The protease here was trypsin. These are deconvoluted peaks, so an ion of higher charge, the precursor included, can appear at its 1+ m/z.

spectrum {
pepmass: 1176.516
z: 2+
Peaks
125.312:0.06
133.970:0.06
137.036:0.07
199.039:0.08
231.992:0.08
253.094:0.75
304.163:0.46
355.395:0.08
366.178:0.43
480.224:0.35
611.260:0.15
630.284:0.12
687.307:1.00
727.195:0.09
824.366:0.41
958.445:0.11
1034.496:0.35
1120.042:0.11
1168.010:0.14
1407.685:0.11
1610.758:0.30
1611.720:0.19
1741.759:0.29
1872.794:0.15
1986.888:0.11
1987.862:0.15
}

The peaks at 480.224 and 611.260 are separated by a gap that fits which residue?
The separation is 131.036, consistent with methionine (M) at residue mass 131.040.

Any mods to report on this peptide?
No reportable modification.

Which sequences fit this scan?
1. DHINMMGFSGNNPLHGPNDER: 99%

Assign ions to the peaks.
304.163  y2
630.284  y5
687.307  y6
824.366  y7
1034.496  y9
1610.758  y15
1741.759  y16
1872.794  y17
1986.888  y18
253.094  b2
366.178  b3
480.224  b4
611.260  b5
1168.010  prec-NH3 2+